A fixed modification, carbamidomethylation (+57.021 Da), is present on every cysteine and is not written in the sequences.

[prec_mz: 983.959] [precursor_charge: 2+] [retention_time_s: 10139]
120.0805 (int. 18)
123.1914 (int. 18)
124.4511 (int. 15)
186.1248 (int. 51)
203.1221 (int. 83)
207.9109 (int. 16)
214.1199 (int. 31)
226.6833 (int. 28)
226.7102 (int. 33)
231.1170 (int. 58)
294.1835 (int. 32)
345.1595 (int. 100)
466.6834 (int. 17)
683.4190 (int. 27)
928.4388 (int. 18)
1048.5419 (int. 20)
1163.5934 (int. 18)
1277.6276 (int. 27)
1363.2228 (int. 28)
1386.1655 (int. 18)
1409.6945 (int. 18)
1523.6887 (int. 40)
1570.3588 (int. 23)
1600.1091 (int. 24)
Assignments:
| m/z | ion |
|---|---|
| 294.1835 | y2 +FK |
| 683.4190 | y5 +YLL |
| 1048.5419 | y8 +MYA |
| 1163.5934 | y9 +D |
| 1277.6276 | y10 +N |
| 1523.6887 | y12 +DM |
| 231.1170 | b2 +MV |
| 345.1595 | b3 +N |
| 203.1221 | a2 |
| 186.1248 | int(VN-CO) |
| 214.1199 | int(VN) |
| 120.0805 | Imm-F |
ID: MVNVDMNDMYAYLLFK
Match confidence: almost certain
Not ruled out: n/a
Cleavages seen: 8 of 15
Protein's organism: Homo sapiens
Measured neutral mass: 1965.903 Da

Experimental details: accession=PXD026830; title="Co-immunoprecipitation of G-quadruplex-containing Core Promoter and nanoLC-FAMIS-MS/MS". Sampled organism(s): Homo sapiens. Conditions of this sample: strain: HEK293T; material: nuclear extract; extract: pull-down with biotinylated G4-containing core promoter DNA; treatment: vehicle (DMSO). The digest was prepared with trypsin. Data were collected with HCD fragmentation on Orbitrap Exploris 480.